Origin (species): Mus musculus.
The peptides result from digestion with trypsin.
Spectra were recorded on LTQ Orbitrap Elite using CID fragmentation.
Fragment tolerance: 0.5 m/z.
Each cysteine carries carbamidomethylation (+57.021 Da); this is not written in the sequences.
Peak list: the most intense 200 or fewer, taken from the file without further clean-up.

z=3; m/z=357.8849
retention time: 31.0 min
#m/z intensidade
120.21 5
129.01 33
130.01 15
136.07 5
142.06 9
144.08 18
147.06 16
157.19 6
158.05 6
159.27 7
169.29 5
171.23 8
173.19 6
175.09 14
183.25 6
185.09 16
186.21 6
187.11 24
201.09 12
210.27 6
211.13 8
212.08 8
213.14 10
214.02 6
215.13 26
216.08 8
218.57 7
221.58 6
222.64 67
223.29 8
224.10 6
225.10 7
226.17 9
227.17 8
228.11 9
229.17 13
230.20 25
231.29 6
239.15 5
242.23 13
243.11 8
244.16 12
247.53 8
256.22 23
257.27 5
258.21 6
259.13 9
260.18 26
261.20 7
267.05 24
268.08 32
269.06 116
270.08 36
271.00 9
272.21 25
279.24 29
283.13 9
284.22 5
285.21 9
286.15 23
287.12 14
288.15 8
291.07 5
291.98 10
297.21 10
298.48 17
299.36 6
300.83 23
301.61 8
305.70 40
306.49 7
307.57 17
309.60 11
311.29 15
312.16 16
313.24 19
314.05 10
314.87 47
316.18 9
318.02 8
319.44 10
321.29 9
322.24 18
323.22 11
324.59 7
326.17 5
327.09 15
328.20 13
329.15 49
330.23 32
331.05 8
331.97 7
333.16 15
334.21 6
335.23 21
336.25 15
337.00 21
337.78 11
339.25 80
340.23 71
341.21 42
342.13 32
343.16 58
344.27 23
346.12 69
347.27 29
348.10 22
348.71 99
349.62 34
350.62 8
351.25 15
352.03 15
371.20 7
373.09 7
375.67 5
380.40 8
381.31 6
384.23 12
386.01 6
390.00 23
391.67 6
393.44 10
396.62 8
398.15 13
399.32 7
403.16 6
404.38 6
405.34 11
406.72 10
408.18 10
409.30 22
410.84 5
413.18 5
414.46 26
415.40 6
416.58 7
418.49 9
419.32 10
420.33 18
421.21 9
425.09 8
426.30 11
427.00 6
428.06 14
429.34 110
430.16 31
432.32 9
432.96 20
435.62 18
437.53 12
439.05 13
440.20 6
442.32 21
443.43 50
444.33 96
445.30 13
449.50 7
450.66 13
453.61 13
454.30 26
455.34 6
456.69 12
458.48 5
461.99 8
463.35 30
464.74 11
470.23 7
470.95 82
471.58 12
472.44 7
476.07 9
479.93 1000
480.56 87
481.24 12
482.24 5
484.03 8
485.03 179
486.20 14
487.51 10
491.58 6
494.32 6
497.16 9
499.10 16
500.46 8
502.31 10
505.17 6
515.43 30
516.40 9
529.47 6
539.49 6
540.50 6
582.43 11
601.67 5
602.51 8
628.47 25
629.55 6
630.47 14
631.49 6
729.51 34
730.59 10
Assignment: ITKVDAPSLK
Confidence: 0.99
Formula: C48H86N12O15; Calculated monoisotopic mass: 1070.6336 Da; Precursor mass error: -0.6 ppm; Intensity explained: 35%; Bonds covered: 8 of 9; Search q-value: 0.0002; Protein match: Decorin (Dcn, P28654); Neutral mass: 1070.633 Da
Peaks accounted for:
- 215.13: b2
- 260.18: y2
- 279.24: b5++
- 343.16: b3
- 429.34: y8++
- 442.32: b4
- 444.33: y4
- 445.30: y4 isotope
- 463.35: b9++
- 470.95: y9-H2O++
- 479.93: y9++
- 515.43: y5
- 516.40: y5 isotope
- 628.47: b6
- 629.55: b6 isotope
- 729.51: y7
- 730.59: y7 isotope